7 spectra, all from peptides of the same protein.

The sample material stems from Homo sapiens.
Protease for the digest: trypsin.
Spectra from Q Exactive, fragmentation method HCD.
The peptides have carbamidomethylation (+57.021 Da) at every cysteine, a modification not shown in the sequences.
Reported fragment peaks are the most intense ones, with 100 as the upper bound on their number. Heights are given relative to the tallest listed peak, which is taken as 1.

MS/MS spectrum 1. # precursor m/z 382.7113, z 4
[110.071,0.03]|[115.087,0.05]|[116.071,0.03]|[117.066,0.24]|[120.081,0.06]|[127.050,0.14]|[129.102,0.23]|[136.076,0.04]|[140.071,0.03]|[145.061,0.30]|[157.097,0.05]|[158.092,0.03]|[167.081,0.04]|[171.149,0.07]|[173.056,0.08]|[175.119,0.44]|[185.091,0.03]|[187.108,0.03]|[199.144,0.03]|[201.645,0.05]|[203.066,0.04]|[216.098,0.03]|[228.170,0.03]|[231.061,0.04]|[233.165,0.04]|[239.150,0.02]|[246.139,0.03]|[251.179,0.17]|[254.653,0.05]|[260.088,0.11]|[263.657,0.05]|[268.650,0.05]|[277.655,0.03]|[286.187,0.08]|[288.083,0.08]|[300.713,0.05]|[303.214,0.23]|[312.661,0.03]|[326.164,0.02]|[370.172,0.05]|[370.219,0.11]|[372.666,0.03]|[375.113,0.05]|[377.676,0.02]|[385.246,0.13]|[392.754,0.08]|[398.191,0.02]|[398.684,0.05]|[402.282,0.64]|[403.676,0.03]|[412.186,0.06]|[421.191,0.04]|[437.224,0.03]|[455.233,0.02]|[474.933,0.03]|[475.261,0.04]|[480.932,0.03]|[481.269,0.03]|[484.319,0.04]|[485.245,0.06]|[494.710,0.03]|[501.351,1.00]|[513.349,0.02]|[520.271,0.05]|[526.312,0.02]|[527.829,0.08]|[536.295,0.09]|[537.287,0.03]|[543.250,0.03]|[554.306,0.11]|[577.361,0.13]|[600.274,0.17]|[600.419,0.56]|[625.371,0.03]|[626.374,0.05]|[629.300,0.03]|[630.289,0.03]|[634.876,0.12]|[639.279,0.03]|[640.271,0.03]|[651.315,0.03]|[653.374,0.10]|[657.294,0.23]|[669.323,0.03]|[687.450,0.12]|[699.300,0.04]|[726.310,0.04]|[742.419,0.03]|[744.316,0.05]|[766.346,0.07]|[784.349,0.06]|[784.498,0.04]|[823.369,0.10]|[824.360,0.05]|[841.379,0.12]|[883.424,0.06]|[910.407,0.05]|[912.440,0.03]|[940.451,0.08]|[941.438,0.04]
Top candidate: SGDDVRNPSVVVKR
Probability: 0.99
Alternative assignments: none found
Peak annotations: 117.066 (a2) | 127.050 (b2-H2O) | 145.061 (b2) | 157.097 (internal PS-CO) | 158.092 (y1-NH3) | 167.081 (internal PS-H2O) | 171.149 (internal VV-CO) | 173.056 (internal GD) | 175.119 (y1) | 185.091 (internal PS) | 187.108 (internal SV) | 199.144 (internal VV) | 201.645 (y3++) | 203.066 (internal DD-CO) | 228.170 (internal VK) | 231.061 (internal DD) | 251.179 (y4++) | 260.088 (b3) | 286.187 (y2-NH3) | 288.083 (internal GDD) | 300.713 (y5++) | 303.214 (y2) | 370.219 (internal VRN) | 372.666 (b7++) | 375.113 (b4) | 385.246 (y10+++) | 392.754 (y7++) | 402.282 (y3) | 412.186 (b8-H2O++) | 421.191 (b8++) | 455.233 (internal RNPS) | 480.932 (y13+++) | 481.269 (y13+++ iso1) | 484.319 (y4-NH3) | 485.245 (internal DVRN) | 501.351 (y4) | 527.829 (y9++) | 577.361 (y10++) | 600.419 (y5) | 630.289 (b6) | 634.876 (y11++) | 687.450 (y6) | 726.310 (b7-H2O) | 784.498 (y7) | 823.369 (b8-H2O) | 824.360 (b8-NH3) | 841.379 (b8) | 910.407 (b9-H2O)

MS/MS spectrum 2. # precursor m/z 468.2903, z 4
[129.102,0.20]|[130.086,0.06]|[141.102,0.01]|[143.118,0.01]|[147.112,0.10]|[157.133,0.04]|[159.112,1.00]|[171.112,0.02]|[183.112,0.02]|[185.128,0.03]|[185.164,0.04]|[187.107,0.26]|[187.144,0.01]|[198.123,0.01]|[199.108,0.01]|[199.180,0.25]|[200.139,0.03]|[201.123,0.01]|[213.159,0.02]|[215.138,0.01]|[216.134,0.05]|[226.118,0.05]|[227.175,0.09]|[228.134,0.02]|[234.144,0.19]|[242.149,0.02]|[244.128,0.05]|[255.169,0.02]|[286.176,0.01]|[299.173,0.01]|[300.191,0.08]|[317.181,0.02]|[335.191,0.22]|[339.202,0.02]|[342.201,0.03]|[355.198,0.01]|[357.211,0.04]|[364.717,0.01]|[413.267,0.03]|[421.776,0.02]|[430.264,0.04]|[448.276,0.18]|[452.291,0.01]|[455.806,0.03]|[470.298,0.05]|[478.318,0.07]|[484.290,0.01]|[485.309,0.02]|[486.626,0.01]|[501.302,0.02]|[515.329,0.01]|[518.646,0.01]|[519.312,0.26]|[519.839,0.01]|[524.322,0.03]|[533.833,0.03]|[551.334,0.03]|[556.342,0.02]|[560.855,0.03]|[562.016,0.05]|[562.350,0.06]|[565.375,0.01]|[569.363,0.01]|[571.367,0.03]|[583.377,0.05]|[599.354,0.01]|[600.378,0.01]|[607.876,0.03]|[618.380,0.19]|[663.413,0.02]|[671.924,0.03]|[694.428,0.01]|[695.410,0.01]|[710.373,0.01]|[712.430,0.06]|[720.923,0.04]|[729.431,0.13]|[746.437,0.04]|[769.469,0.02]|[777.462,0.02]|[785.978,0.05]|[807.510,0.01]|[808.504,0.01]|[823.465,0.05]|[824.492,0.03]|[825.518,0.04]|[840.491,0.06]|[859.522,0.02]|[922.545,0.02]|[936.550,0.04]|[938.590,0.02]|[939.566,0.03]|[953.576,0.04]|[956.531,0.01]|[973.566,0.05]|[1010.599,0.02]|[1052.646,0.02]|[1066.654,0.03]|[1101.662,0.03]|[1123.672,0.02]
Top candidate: SVLLDKIKNLQVALTSK
Probability: 0.99
Alternative assignments: none found
Peak annotations: 129.102 (y1-H2O) | 130.086 (y1-NH3) | 143.118 (internal VA-CO) | 147.112 (y1) | 157.133 (internal AL-CO) | 159.112 (a2) | 171.112 (internal VA) | 185.128 (internal AL) | 185.164 (internal VL-CO) | 187.107 (b2) | 187.144 (internal LT-CO) | 199.180 (internal LL-CO) | 200.139 (internal NL-CO) | 213.159 (internal VL) | 215.138 (internal LT) | 216.134 (y2-H2O) | 227.175 (internal LL) | 228.134 (internal NL) | 234.144 (y2) | 242.149 (internal LQ) | 244.128 (internal DK) | 286.176 (internal ALT) | 299.173 (internal QVA) | 300.191 (b3) | 317.181 (y3-H2O) | 335.191 (y3) | 342.201 (internal LLD) | 357.211 (internal LDK) | 364.717 (y7-H2O++) | 430.264 (y8++) | 448.276 (y4) | 470.298 (internal LLDK) | 484.290 (internal KNLQ) | 485.309 (internal DKIK) | 486.626 (y13+++) | 501.302 (y5-H2O) | 519.312 (y5) | 524.322 (y14+++) | 551.334 (y10++) | 562.016 (y15+++) | 562.350 (y15+++ iso1) | 607.876 (y11++) | 618.380 (y6) | 663.413 (y12-NH3++) | 671.924 (y12++) | 720.923 (y13-NH3++) | 729.431 (y13++) | 746.437 (y7) | 777.462 (y14-NH3++) | 785.978 (y14++) | 859.522 (y8) | 956.531 (y9-NH3) | 973.566 (y9) | 1101.662 (y10)

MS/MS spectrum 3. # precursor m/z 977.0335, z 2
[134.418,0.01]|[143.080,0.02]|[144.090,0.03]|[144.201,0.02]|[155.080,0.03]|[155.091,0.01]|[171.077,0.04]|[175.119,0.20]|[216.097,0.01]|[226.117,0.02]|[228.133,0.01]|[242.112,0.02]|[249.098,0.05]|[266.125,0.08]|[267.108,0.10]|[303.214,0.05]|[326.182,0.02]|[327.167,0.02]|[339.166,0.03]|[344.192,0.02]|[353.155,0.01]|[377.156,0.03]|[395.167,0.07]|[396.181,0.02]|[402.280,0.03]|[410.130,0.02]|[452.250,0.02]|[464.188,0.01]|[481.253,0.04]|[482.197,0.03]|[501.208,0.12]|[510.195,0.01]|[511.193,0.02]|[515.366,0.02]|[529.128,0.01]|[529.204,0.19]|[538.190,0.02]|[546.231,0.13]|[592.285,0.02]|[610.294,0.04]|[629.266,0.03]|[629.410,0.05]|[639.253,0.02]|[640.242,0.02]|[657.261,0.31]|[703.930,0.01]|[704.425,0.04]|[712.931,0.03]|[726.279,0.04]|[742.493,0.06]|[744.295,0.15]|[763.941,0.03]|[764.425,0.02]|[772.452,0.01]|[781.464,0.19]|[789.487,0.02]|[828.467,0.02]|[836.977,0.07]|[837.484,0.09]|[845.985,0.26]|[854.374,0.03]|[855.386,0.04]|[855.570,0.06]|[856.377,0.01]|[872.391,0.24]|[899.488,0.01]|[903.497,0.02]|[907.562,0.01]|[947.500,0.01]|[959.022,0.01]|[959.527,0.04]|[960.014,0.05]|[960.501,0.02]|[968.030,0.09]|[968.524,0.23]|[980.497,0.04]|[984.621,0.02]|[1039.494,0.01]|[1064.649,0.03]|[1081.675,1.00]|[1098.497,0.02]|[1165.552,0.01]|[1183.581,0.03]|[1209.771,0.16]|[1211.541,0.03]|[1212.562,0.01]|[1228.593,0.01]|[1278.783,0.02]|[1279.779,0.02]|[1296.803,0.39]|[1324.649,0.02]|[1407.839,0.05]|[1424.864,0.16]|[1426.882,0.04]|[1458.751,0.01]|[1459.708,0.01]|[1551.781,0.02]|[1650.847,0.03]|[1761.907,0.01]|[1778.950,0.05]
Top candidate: FDEHQSKPEILNLVKR
Probability: 0.99
Alternative assignments: none found
Peak annotations: 175.119 (y1) | 216.097 (internal QS) | 228.133 (internal LN) | 249.098 (internal EH-H2O) | 266.125 (internal HQ) | 267.108 (internal EH) | 303.214 (y2) | 326.182 (internal QSK-H2O) | 344.192 (internal QSK) | 353.155 (internal HQS) | 377.156 (internal EHQ-H2O) | 395.167 (internal EHQ) | 402.280 (y3) | 481.253 (internal HQSK) | 482.197 (internal EHQS) | 501.208 (a4) | 510.195 (internal DEHQ) | 511.193 (b4-H2O) | 515.366 (y4) | 529.204 (b4) | 629.266 (a5) | 629.410 (y5) | 639.253 (b5-H2O) | 640.242 (b5-NH3) | 657.261 (b5) | 703.930 (y12-H2O++) | 704.425 (y12-NH3++) | 712.931 (y12++) | 726.279 (b6-H2O) | 742.493 (y6) | 744.295 (b6) | 772.452 (y13-H2O++) | 781.464 (y13++) | 836.977 (y14-H2O++) | 837.484 (y14-H2O++ iso1) | 845.985 (y14++) | 854.374 (b7-H2O) | 855.570 (y7) | 872.391 (b7) | 903.497 (y15++) | 968.030 (precursor-H2O++) | 968.524 (precursor-NH3++) | 984.621 (y8) | 1064.649 (y9-NH3) | 1081.675 (y9) | 1209.771 (y10) | 1278.783 (y11-H2O) | 1279.779 (y11-NH3) | 1296.803 (y11) | 1324.649 (b11) | 1407.839 (y12-NH3) | 1424.864 (y12) | 1551.781 (b13) | 1650.847 (b14) | 1761.907 (b15-NH3) | 1778.950 (b15)

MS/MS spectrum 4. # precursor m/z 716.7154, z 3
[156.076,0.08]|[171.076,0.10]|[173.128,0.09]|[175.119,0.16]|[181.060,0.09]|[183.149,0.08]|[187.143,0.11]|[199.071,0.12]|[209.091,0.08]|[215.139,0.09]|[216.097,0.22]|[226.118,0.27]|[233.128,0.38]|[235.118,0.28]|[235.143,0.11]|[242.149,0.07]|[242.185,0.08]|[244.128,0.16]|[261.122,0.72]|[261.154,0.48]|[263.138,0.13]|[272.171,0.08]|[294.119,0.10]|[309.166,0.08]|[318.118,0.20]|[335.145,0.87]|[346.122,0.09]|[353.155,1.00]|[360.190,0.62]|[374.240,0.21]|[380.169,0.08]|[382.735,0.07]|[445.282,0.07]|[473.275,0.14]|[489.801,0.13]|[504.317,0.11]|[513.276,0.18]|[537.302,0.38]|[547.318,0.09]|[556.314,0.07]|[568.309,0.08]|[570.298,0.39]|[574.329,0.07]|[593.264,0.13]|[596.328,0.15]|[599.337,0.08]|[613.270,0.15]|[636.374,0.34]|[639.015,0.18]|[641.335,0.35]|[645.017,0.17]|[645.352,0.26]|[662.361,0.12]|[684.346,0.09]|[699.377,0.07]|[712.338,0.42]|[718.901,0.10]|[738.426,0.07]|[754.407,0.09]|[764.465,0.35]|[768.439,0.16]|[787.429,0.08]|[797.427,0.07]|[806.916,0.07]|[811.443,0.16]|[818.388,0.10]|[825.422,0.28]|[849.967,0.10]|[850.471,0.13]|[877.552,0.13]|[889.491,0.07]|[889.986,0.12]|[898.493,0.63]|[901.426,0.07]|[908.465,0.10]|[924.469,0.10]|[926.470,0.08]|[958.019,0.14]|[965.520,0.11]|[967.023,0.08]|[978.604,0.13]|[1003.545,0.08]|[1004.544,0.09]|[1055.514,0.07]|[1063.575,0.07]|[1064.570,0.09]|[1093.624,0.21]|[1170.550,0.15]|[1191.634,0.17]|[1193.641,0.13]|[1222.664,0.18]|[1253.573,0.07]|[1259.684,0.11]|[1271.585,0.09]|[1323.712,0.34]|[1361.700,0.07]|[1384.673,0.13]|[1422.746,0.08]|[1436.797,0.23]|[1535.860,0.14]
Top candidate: SQHPYVLTEDTLKVYLNK
Probability: 0.99
Alternative assignments: none found
Peak annotations: 187.143 (internal LT-CO) | 199.071 (b2-NH3) | 215.139 (internal LT) | 216.097 (b2) | 233.128 (internal PY-CO) | 235.118 (internal HP) | 235.143 (internal YV-CO) | 242.185 (internal LK) | 244.128 (y2-NH3) | 261.122 (internal PY) | 261.154 (y2) | 263.138 (internal YV) | 335.145 (b3-H2O) | 346.122 (internal TED) | 353.155 (b3) | 360.190 (internal PYV) | 374.240 (y3) | 382.735 (y6++) | 473.275 (internal PYVL) | 489.801 (y8++) | 504.317 (internal LKVY) | 537.302 (y4) | 547.318 (y9++) | 613.270 (b5) | 636.374 (y5) | 645.017 (y16+++) | 645.352 (y16+++ iso1) | 662.361 (y11++) | 684.346 (a6) | 712.338 (b6) | 718.901 (y12++) | 764.465 (y6) | 768.439 (y13++) | 797.427 (a7) | 825.422 (b7) | 849.967 (y14++) | 850.471 (y14++ iso1) | 877.552 (y7) | 889.491 (y15-H2O++) | 889.986 (y15-NH3++) | 898.493 (y15++) | 908.465 (b8-H2O) | 926.470 (b8) | 958.019 (y16-H2O++) | 967.023 (y16++) | 978.604 (y8) | 1055.514 (b9) | 1093.624 (y9) | 1170.550 (b10) | 1222.664 (y10) | 1253.573 (b11-H2O) | 1271.585 (b11) | 1323.712 (y11) | 1384.673 (b12) | 1436.797 (y12) | 1535.860 (y13)

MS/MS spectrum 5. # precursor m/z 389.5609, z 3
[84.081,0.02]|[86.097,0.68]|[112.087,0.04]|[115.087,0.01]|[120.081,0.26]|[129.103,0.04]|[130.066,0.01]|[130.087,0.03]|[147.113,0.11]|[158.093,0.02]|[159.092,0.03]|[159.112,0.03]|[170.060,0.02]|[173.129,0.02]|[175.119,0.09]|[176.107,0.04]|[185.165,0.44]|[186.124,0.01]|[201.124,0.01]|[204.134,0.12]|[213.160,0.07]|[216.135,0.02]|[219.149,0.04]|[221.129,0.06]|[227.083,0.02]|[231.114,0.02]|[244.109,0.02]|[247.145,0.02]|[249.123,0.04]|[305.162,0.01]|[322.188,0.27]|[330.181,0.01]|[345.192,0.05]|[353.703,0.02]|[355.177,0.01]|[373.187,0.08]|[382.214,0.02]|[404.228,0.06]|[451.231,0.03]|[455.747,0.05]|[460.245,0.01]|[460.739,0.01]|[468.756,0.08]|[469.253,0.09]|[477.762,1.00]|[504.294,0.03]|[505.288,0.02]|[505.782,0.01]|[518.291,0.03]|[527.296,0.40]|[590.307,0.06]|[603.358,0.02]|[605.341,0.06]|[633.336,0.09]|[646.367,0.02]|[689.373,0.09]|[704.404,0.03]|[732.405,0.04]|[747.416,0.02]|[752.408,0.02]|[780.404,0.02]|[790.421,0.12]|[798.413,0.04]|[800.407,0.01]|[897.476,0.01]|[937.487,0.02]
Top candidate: LVFTVREFR
Probability: 0.99
Alternative assignments: none found
Peak annotations: 86.097 (immonium L/I) | 112.087 (immonium R-NH3) | 120.081 (immonium F) | 158.093 (y1-NH3) | 173.129 (internal TV-CO) | 175.119 (y1) | 185.165 (a2) | 201.124 (internal TV) | 213.160 (b2) | 219.149 (internal VF-CO) | 221.129 (internal FT-CO) | 231.114 (internal FT-H2O) | 247.145 (internal VF) | 249.123 (internal FT) | 305.162 (y2-NH3) | 322.188 (y2) | 345.192 (y5-NH3++) | 353.703 (y5++) | 404.228 (y6++) | 451.231 (y3) | 468.756 (y7-H2O++) | 469.253 (y7-NH3++) | 477.762 (y7++) | 504.294 (internal FTVR) | 518.291 (y8-H2O++) | 527.296 (y8++) | 590.307 (y4-NH3) | 689.373 (y5-NH3) | 790.421 (y6-NH3) | 937.487 (y7-NH3)

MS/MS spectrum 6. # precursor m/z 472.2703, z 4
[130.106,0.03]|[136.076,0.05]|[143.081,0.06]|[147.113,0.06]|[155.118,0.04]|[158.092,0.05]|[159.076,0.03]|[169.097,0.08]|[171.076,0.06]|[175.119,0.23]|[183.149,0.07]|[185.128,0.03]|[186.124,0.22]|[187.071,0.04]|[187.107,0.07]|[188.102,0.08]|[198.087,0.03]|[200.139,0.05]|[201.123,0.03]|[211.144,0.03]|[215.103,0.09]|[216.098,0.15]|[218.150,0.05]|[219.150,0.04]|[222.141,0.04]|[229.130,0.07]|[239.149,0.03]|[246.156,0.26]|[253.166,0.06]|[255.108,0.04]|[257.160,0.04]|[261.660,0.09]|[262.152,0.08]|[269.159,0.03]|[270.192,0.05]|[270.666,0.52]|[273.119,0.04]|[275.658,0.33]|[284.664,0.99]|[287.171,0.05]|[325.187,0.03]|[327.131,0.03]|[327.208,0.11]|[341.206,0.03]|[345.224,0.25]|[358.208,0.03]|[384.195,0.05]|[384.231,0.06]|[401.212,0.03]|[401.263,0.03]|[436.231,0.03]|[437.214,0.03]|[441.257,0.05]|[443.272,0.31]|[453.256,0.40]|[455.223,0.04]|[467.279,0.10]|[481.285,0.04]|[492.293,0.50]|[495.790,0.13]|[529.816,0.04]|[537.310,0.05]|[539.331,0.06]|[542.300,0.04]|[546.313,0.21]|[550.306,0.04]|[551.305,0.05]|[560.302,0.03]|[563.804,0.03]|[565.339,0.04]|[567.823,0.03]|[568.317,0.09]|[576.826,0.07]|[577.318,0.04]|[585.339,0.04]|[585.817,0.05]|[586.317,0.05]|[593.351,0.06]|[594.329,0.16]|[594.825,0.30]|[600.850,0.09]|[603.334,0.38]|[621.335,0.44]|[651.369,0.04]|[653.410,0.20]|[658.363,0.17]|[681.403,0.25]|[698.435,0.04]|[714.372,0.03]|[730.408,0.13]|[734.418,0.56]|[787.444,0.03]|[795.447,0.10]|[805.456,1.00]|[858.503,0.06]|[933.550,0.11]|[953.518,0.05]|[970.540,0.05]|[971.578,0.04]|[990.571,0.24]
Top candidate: LRGGSPLNTGKALEFVAR
Probability: 0.99
Alternative assignments: none found
Peak annotations: 158.092 (y1-NH3) | 159.076 (internal TG) | 175.119 (y1) | 183.149 (internal PL-CO) | 185.128 (internal AL) | 186.124 (internal GK) | 188.102 (internal NT-CO) | 198.087 (internal NT-H2O) | 200.139 (internal KA) | 211.144 (internal PL) | 216.098 (internal NT) | 229.130 (y2-NH3) | 246.156 (y2) | 253.166 (b2-NH3) | 255.108 (internal NTG-H2O) | 257.160 (internal GKA) | 269.159 (internal TGK-H2O) | 270.192 (b2) | 273.119 (internal NTG) | 275.658 (b6-H2O++) | 284.664 (b6++) | 287.171 (internal TGK) | 325.187 (internal PLN) | 341.206 (b7++) | 345.224 (y3) | 358.208 (internal TGKA) | 384.231 (b4) | 401.212 (internal NTGK) | 453.256 (b5-H2O) | 467.279 (y8++) | 492.293 (y4) | 495.790 (y9++) | 537.310 (y10-H2O++) | 546.313 (y10++) | 550.306 (b6-H2O) | 567.823 (b12-H2O++) | 568.317 (b6) | 576.826 (b12++) | 594.329 (y11-H2O++) | 594.825 (y11-NH3++) | 603.334 (y11++) | 621.335 (y5) | 651.369 (y12-NH3++) | 653.410 (a7) | 681.403 (b7) | 734.418 (y6) | 787.444 (y7-H2O) | 795.447 (b8) | 805.456 (y7) | 933.550 (y8) | 953.518 (b10) | 990.571 (y9)

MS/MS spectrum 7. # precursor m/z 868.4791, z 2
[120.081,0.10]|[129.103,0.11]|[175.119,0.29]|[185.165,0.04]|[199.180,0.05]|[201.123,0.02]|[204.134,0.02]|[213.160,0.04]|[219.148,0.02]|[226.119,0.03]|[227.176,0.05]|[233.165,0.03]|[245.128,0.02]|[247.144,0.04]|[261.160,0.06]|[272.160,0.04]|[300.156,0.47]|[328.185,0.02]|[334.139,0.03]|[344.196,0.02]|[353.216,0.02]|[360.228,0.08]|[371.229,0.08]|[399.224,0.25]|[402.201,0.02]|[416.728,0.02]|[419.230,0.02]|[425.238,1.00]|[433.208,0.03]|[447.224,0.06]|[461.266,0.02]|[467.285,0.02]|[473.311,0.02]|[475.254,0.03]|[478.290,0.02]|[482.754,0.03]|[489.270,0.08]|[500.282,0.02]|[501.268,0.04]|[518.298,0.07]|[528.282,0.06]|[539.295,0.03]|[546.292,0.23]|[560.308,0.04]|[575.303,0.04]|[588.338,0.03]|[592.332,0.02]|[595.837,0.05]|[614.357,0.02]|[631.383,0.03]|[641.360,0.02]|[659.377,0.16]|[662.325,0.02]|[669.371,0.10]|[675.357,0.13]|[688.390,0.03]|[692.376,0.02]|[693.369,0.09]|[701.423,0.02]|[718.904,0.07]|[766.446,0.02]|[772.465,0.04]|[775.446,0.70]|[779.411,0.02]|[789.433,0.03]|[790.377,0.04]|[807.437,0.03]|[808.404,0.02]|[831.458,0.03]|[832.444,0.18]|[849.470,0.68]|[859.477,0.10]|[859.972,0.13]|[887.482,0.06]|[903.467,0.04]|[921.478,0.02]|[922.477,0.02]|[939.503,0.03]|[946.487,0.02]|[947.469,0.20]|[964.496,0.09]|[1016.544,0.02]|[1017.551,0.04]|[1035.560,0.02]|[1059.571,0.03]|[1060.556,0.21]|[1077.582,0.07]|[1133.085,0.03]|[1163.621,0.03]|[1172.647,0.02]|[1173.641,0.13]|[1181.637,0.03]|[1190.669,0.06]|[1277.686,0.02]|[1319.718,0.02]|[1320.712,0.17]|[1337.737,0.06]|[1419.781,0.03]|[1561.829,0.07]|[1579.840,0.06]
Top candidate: ADIVFLLDGSINFRR
Probability: 0.99
Alternative assignments: none found
Peak annotations: 120.081 (immonium F) | 175.119 (y1) | 185.165 (internal IV-CO) | 199.180 (internal LL-CO) | 201.123 (internal SI) | 213.160 (internal IV) | 219.148 (internal VF-CO) | 227.176 (internal LL) | 233.165 (internal FL-CO) | 247.144 (internal VF) | 261.160 (internal FL) | 272.160 (a3) | 300.156 (b3) | 328.185 (internal DIV) | 360.228 (internal IVF) | 371.229 (a4) | 399.224 (b4) | 416.728 (y7-NH3++) | 425.238 (y7++) | 461.266 (y3-NH3) | 473.311 (internal IVFL) | 475.254 (internal DIVF) | 478.290 (y3) | 482.754 (y8++) | 489.270 (internal FLLD) | 518.298 (a5) | 528.282 (b5-H2O) | 539.295 (y9++) | 546.292 (b5) | 575.303 (y4-NH3) | 592.332 (y4) | 595.837 (y10++) | 631.383 (a6) | 641.360 (b6-H2O) | 659.377 (b6) | 669.371 (y11++) | 688.390 (y5-NH3) | 718.904 (y12++) | 766.446 (y13-H2O++) | 772.465 (b7) | 775.446 (y13++) | 831.458 (y7-H2O) | 832.444 (y7-NH3) | 849.470 (y7) | 859.477 (precursor-H2O++) | 859.972 (precursor-NH3++) | 887.482 (b8) | 946.487 (y8-H2O) | 947.469 (y8-NH3) | 964.496 (y8) | 1059.571 (y9-H2O) | 1060.556 (y9-NH3) | 1077.582 (y9) | 1172.647 (y10-H2O) | 1173.641 (y10-NH3) | 1190.669 (y10) | 1319.718 (y11-H2O) | 1320.712 (y11-NH3) | 1337.737 (y11) | 1419.781 (y12-NH3) | 1561.829 (b14)

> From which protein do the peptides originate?
Collagen alpha-3(VI) chain (COL6A3, P12111).